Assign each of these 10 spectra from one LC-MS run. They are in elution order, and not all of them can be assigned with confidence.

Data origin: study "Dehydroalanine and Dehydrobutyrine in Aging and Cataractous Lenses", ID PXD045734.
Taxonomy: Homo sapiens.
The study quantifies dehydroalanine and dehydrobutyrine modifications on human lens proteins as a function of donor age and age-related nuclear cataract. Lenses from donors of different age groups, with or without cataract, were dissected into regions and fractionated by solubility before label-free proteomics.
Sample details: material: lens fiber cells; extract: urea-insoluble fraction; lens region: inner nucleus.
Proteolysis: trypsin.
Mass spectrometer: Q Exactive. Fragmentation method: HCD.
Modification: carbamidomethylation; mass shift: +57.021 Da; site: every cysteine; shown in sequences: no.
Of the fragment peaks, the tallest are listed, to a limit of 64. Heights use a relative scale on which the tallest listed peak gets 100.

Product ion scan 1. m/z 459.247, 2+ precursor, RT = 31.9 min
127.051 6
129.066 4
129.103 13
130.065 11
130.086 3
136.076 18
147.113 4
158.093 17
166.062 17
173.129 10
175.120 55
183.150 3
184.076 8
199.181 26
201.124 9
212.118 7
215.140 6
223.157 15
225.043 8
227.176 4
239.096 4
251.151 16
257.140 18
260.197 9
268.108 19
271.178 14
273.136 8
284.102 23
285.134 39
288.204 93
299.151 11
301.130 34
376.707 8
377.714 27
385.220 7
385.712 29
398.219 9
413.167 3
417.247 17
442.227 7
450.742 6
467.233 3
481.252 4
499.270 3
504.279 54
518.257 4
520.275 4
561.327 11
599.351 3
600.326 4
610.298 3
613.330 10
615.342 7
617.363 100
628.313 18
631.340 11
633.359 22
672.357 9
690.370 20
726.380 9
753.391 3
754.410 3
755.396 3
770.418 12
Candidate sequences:
* FH(+15.99)LSEIR, probability 0.75
Fragment assignments: 158.09 (y1-NH3) | 173.13 (LS-CO internal) | 175.12 (y1) | 201.12 (LS internal) | 271.18 (y2-NH3) | 273.14 (a2) | 288.20 (y2) | 301.13 (b2) | 376.71 (y6-H2O++) | 385.71 (y6++) | 417.25 (y3) | 504.28 (y4) | 599.35 (y5-H2O) | 617.36 (y5) | 753.39 (y6-NH3) | 770.42 (y6)

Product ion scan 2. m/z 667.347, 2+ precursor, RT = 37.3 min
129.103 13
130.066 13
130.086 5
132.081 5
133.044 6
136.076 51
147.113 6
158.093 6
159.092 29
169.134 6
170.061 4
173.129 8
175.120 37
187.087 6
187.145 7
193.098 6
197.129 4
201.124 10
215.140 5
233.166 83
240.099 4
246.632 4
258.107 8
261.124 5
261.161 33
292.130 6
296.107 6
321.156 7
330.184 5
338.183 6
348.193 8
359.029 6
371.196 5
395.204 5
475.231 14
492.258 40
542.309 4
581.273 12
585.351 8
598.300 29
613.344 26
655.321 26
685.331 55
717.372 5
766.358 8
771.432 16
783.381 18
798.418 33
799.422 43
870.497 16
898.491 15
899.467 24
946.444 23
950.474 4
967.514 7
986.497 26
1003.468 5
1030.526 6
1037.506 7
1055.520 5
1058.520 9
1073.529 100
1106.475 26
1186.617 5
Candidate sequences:
* FLSSTISPYYR, probability 0.99
Theoretical neutral mass: 1332.6714 Da
Cleavages seen: 9 of 10
Peptide ends: one end was not made by the enzyme
Residues whose order the peaks leave open: P8-Y9
Fragment assignments: 136.08 (imm(Y)) | 158.09 (y1-NH3) | 173.13 (LS-CO internal) | 175.12 (y1) | 187.15 (TI-CO internal) | 197.13 (TI-H2O internal) | 201.12 (LS internal) | 215.14 (TI internal) | 233.17 (a2) | 261.12 (PY internal) | 261.16 (b2) | 321.16 (y2-NH3) | 330.18 (b3-H2O) | 338.18 (y2) | 348.19 (b3) | 581.27 (y4-NH3) | 598.30 (y4) | 685.33 (y5) | 798.42 (y6) | 899.47 (y7) | 986.50 (y8) | 1055.52 (y9-H2O) | 1073.53 (y9) | 1186.62 (y10)

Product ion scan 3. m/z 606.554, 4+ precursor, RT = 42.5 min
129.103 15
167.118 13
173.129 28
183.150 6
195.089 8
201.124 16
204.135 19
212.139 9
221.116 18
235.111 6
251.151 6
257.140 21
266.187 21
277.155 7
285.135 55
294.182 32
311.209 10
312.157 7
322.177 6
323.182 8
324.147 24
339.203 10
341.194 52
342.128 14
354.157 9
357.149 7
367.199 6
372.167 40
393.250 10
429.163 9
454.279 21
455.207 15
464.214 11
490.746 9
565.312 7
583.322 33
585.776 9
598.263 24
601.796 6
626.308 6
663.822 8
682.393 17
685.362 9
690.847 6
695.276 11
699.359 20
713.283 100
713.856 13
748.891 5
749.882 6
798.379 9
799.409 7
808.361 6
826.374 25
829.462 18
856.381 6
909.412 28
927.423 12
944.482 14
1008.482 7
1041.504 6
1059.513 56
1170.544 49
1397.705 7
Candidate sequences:
* HFSPEDLTVKVQ(-17.03)DDFVEIHGK, probability 0.75
Fragment assignments: 129.10 (y1-H2O) | 173.13 (TV-CO internal) | 195.09 (HG internal) | 201.12 (TV internal) | 204.14 (y2) | 235.11 (b4++) | 251.15 (IH internal) | 257.14 (a2) | 277.16 (y7+++) | 285.14 (b2) | 323.18 (y3-H2O) | 339.20 (KVQ(-17.03) internal) | 341.19 (y3) | 342.13 (PED internal) | 354.16 (b3-H2O) | 357.15 (b6++) | 372.17 (b3) | 429.16 (SPED internal) | 454.28 (y4) | 455.21 (b8-H2O++) | 464.21 (b8++) | 565.31 (y5-H2O) | 583.32 (y5) | 585.78 (y10++) | 598.26 (b5) | 626.31 (y11-H2O++) | 682.39 (y6) | 690.85 (y12-NH3++) | 695.28 (b6-H2O) | 699.36 (y12++) | 713.28 (b6) | 748.89 (y13++) | 798.38 (a7) | 799.41 (y14++) | 808.36 (b7-H2O) | 826.37 (b7) | 829.46 (y7) | 909.41 (b8-H2O) | 927.42 (b8) | 944.48 (y8) | 1008.48 (b9-H2O) | 1041.50 (y9-H2O) | 1059.51 (y9) | 1170.54 (y10) | 1397.71 (y12)

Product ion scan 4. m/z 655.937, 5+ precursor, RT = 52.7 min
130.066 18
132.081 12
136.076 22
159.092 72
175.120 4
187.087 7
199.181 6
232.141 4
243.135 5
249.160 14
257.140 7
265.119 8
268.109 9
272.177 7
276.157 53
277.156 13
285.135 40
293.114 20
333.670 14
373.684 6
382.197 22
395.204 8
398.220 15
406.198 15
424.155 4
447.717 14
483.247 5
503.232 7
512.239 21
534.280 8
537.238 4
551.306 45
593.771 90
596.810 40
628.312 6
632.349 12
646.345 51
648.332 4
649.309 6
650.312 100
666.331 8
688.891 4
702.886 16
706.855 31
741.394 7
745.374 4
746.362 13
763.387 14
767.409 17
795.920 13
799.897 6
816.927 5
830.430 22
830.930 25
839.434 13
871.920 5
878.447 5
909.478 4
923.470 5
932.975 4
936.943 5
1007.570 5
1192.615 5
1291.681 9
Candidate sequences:
* FHLTEIHSLNVLEGSWILYEMPN(+0.98)YRGR, probability 0.99
Theoretical neutral mass: 3274.6234 Da
Cleavages seen: 22 of 26
Residues whose order the peaks leave open: F1-H2, T4-E5, L9-N10, Y24-R25
Fragment assignments: 136.08 (imm(Y)) | 159.09 (imm(W)) | 175.12 (y1) | 232.14 (y2) | 243.14 (EI internal) | 249.16 (LY-CO internal) | 257.14 (a2) | 265.12 (YE-CO internal) | 276.16 (y4++) | 277.16 (LY internal) | 285.14 (b2) | 293.11 (YE internal) | 333.67 (y5++) | 373.68 (y6-NH3++) | 382.20 (y6++) | 398.22 (b3) | 406.20 (LYE internal) | 424.16 (YEM internal) | 447.72 (y7++) | 483.25 (b8++) | 503.23 (y8-H2O++) | 512.24 (y8++) | 534.28 (y4-NH3) | 537.24 (LYEM internal) | 551.31 (y4) | 593.77 (y9++) | 596.81 (b10++) | 628.31 (b5) | 646.35 (b11++) | 649.31 (y5-NH3) | 650.31 (y10++) | 666.33 (y5) | 702.89 (b12++) | 706.86 (y11++) | 741.39 (b6) | 746.36 (y6-NH3) | 763.39 (y6) | 767.41 (b13++) | 795.92 (b14++) | 799.90 (y12++) | 830.43 (b15-H2O++) | 830.93 (b15-H2O++ isotope) | 839.43 (b15++) | 871.92 (y14++) | 878.45 (b7) | 923.47 (b16-H2O++) | 1192.62 (b10) | 1291.68 (b11)

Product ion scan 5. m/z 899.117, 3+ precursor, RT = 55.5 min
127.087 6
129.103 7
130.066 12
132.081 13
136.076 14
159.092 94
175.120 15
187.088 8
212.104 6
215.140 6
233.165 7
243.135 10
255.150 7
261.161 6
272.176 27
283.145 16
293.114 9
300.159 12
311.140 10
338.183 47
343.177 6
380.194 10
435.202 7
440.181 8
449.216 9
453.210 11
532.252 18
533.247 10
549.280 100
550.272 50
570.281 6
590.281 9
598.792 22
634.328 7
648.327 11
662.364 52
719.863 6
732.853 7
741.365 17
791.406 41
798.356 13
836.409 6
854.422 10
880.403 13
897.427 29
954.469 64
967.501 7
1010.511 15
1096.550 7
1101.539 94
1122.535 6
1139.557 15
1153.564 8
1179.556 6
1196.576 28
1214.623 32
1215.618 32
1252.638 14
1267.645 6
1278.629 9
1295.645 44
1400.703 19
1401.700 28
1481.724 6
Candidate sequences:
* EIHSCK(+43.01)VLEGVWIFYELPNYR, probability 0.90
Theoretical neutral mass: 2694.3264 Da
Cleavages seen: 16 of 20
Residues whose order the peaks leave open: E1-I2, S4-K6, P18-N19
Fragment assignments: 136.08 (imm(Y)) | 159.09 (imm(W)) | 175.12 (y1) | 212.10 (PN internal) | 215.14 (a2) | 233.17 (IF-CO internal) | 243.14 (b2) | 261.16 (IF internal) | 283.15 (FY-CO internal) | 293.11 (YE internal) | 311.14 (FY internal) | 338.18 (y2) | 343.18 (GVW internal) | 380.19 (b3) | 435.20 (y3-NH3) | 440.18 (FYE internal) | 449.22 (b7++) | 532.25 (y4-NH3) | 549.28 (y4) | 570.28 (b9++) | 590.28 (b10-NH3++) | 598.79 (b10++) | 648.33 (b11++) | 662.36 (y5) | 732.85 (b12-NH3++) | 741.37 (b12++) | 791.41 (y6) | 798.36 (b6) | 880.40 (b7-NH3) | 897.43 (b7) | 954.47 (y7) | 1010.51 (b8) | 1101.54 (y8) | 1122.54 (b9-NH3) | 1139.56 (b9) | 1179.56 (b10-NH3) | 1196.58 (b10) | 1214.62 (y9) | 1215.62 (y9 isotope) | 1267.65 (a11) | 1278.63 (b11-NH3) | 1295.65 (b11) | 1400.70 (y10) | 1401.70 (y10 isotope) | 1481.72 (b12)

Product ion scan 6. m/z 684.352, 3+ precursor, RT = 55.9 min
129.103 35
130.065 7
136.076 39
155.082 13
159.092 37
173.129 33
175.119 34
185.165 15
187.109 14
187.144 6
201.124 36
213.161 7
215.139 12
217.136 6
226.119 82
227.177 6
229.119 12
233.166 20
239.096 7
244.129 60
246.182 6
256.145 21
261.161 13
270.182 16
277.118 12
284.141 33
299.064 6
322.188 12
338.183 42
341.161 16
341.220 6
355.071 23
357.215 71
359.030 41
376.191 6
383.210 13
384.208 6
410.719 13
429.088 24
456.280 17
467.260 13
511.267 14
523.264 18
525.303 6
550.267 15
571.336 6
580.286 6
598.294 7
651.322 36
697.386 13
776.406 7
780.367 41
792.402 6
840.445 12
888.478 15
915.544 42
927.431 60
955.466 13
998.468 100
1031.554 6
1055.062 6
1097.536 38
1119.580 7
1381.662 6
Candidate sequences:
* (+43.01)-SIIVSAGPWVAFEQSNFR, probability 0.90
Theoretical neutral mass: 2050.0272 Da
Cleavages seen: 11 of 17
Residues whose order the peaks leave open: S1-I2, S5-W9, S15-N16
Fragment assignments: 155.08 (GP internal) | 159.09 (imm(W)) | 175.12 (y1) | 185.17 (IV-CO internal) | 187.11 (VS internal) | 213.16 (IV internal) | 226.12 (b2-H2O) | 227.18 (II internal) | 244.13 (b2) | 256.15 (PW-CO internal) | 277.12 (FE internal) | 284.14 (PW internal) | 322.19 (y2) | 341.16 (GPW internal) | 357.22 (b3) | 383.21 (PWV internal) | 456.28 (b4) | 523.26 (y4) | 525.30 (b5-H2O) | 651.32 (y5) | 780.37 (y6) | 927.43 (y7) | 998.47 (y8) | 1097.54 (y9)

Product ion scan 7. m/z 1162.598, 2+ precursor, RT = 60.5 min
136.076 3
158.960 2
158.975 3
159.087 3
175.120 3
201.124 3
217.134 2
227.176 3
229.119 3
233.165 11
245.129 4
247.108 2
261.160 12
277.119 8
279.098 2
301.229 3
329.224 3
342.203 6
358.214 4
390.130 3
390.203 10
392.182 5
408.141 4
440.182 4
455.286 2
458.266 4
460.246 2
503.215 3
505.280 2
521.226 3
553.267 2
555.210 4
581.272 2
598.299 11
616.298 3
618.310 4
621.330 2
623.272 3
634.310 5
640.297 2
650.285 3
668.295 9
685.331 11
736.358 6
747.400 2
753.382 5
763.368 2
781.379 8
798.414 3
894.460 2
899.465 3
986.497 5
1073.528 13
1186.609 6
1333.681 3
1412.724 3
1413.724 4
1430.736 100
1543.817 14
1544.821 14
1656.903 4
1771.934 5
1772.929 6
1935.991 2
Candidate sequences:
* LFEYDLLPFLSSTISPYYR, probability 0.99
Theoretical neutral mass: 2323.1776 Da
Cleavages seen: 15 of 18
Peptide ends: one end was not made by the enzyme
Residues whose order the peaks leave open: L1-F2, P16-Y18
Fragment assignments: 136.08 (imm(Y)) | 175.12 (y1) | 201.12 (LS internal) | 217.13 (PF-CO internal) | 227.18 (LL internal) | 229.12 (DL internal) | 233.17 (a2) | 245.13 (PF internal) | 261.16 (b2) | 277.12 (FE internal) | 279.10 (YD internal) | 342.20 (DLL internal) | 358.21 (LPF internal) | 390.13 (EYD-H2O internal) | 390.20 (b3) | 392.18 (YDL internal) | 408.14 (EYD internal) | 440.18 (FEY internal) | 521.23 (EYDL internal) | 553.27 (b4) | 555.21 (FEYD internal) | 581.27 (y4-NH3) | 598.30 (y4) | 640.30 (a5) | 650.29 (b5-H2O) | 668.30 (b5) | 685.33 (y5) | 753.38 (a6) | 763.37 (b6-H2O) | 781.38 (b6) | 798.41 (y6) | 894.46 (b7) | 899.47 (y7) | 986.50 (y8) | 1073.53 (y9) | 1186.61 (y10) | 1333.68 (y11) | 1412.72 (y12-H2O) | 1413.72 (y12-H2O isotope) | 1430.74 (y12) | 1543.82 (y13) | 1544.82 (y13 isotope) | 1656.90 (y14) | 1771.93 (y15) | 1772.93 (y15 isotope)

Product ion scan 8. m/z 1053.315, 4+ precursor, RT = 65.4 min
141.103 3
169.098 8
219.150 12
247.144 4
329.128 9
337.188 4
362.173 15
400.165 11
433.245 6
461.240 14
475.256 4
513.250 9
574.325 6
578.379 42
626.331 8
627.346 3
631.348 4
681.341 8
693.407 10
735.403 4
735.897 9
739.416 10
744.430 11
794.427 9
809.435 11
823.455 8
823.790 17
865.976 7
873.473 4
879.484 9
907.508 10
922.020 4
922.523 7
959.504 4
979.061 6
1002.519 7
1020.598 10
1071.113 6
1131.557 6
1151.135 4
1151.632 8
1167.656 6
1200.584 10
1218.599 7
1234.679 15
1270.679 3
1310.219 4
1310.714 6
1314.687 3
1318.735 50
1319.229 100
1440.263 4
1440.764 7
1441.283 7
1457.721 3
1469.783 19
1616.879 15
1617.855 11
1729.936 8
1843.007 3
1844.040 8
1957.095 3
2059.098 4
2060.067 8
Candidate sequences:
* FVDVLGLEEESLGSVPAPACALLLLFPLTAQHEN(+0.98)FRKK, probability 0.95
Theoretical neutral mass: 4209.2184 Da
Cleavages seen: 20 of 37
Residues whose order the peaks leave open: F1-V2, G13-V15, P16-A17, P18-L23, P27-Q31, H32-E33, F35-K38
Fragment assignments: 141.10 (PA-CO internal) | 169.10 (PA internal) | 219.15 (a2) | 247.14 (b2) | 329.13 (PAC internal) | 337.19 (PAPA internal) | 362.17 (b3) | 400.17 (APAC internal) | 433.25 (a4) | 461.24 (b4) | 513.25 (PACAL internal) | 574.33 (b5) | 578.38 (y4) | 626.33 (PACALL internal) | 631.35 (b6) | 693.41 (y5) | 735.40 (y12++) | 744.43 (b7) | 823.46 (y21+++) | 823.79 (y21+++ isotope) | 873.47 (b8) | 879.48 (y23+++) | 922.02 (y15++) | 922.52 (y15++ isotope) | 959.50 (y7) | 1002.52 (b9) | 1131.56 (b10) | 1200.58 (b11-H2O) | 1218.60 (b11) | 1234.68 (y21++) | 1310.22 (y23-NH3++) | 1310.71 (y23-NH3++ isotope) | 1318.74 (y23++) | 1319.23 (y23++ isotope) | 1440.26 (y26++) | 1440.76 (y26++ isotope) | 1457.72 (b14-H2O) | 1469.78 (y12) | 1616.88 (y13) | 1729.94 (y14) | 1843.01 (y15)

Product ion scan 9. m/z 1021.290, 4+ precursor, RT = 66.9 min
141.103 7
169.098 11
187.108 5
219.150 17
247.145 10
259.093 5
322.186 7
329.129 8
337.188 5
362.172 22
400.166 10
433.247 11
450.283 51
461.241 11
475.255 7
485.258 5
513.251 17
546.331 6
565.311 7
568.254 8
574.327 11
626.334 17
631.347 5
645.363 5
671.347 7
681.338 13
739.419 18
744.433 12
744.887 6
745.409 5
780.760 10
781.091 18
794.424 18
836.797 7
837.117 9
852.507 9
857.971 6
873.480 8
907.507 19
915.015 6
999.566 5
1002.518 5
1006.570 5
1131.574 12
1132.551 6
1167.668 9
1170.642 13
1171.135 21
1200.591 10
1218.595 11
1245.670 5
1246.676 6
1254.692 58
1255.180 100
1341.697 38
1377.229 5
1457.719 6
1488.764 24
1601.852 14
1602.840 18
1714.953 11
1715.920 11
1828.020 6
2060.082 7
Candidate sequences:
* FVDVLGLEEESLGSVPAPACALLLLFPLTAQHEN(+0.98)FRK, probability 0.98
Theoretical neutral mass: 4081.1234 Da
Cleavages seen: 20 of 36
Residues whose order the peaks leave open: F1-V2, L12-V15, P16-A17, P18-C20, A21-L22, P27-E33, F35-K37
Fragment assignments: 141.10 (PA-CO internal) | 169.10 (PA internal) | 187.11 (SV internal) | 219.15 (a2) | 247.15 (b2) | 259.09 (EE internal) | 329.13 (PAC internal) | 337.19 (PAPA internal) | 362.17 (b3) | 400.17 (APAC internal) | 433.25 (a4) | 450.28 (y3) | 461.24 (b4) | 513.25 (PACAL internal) | 546.33 (a5) | 565.31 (y4) | 568.25 (PAPACA internal) | 574.33 (b5) | 626.33 (PACALL internal) | 631.35 (b6) | 671.35 (y11++) | 744.43 (b7) | 744.89 (y12++) | 780.76 (y20+++) | 781.09 (y20+++ isotope) | 836.80 (y22+++) | 857.97 (y14++) | 873.48 (b8) | 1002.52 (b9) | 1006.57 (y17++) | 1131.57 (b10) | 1170.64 (y20++) | 1171.14 (y20++ isotope) | 1200.59 (b11-H2O) | 1218.60 (b11) | 1245.67 (y22-H2O++) | 1254.69 (y22++) | 1341.70 (y11) | 1457.72 (b14-H2O) | 1488.76 (y12) | 1601.85 (y13) | 1714.95 (y14) | 1828.02 (y15)

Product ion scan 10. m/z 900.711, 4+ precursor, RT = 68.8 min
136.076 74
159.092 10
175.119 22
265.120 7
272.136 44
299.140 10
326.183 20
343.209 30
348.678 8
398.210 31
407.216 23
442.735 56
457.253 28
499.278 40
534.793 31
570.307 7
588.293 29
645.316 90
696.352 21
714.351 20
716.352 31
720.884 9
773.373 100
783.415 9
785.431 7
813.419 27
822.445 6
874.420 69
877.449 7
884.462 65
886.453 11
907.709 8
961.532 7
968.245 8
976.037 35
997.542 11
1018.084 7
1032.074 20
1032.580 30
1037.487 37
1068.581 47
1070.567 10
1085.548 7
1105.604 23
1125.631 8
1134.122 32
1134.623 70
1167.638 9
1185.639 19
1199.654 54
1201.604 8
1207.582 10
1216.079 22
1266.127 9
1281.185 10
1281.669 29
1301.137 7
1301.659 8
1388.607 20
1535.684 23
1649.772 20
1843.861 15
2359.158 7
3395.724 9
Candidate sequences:
* RN(+0.98)GQLGSVALAVGFSLALGHLFGMYYTGAGMNPAR selected as M+2, probability 0.90
Theoretical neutral mass: 3596.8021 Da
Cleavages seen: 21 of 34
Residues whose order the peaks leave open: R1-N2, G3-L5, G6-S7, G13-L21, P33-A34
Fragment assignments: 136.08 (imm(Y)) | 175.12 (y1) | 265.12 (YT internal) | 272.14 (b2) | 326.18 (y3-NH3) | 343.21 (y3) | 348.68 (b7-H2O++) | 398.21 (b8-H2O++) | 407.22 (b8++) | 442.74 (b9++) | 457.25 (y4) | 499.28 (b10++) | 534.79 (b11++) | 570.31 (b5) | 588.29 (y5) | 645.32 (y6) | 696.35 (b7-H2O) | 714.35 (b7) | 716.35 (y7) | 720.88 (b15-H2O++) | 773.37 (y8) | 785.43 (a8) | 813.42 (b8) | 874.42 (y9) | 884.46 (b9) | 997.54 (b10) | 1032.07 (b21++) | 1032.58 (b21++ isotope) | 1037.49 (y10) | 1068.58 (b11) | 1105.60 (b22++) | 1134.12 (b23++) | 1134.62 (b23++ isotope) | 1167.64 (b12) | 1199.65 (b24++) | 1207.58 (y23-NH3++) | 1216.08 (y23++) | 1281.19 (b25++) | 1301.14 (y25++) | 1388.61 (y13) | 1535.68 (y14)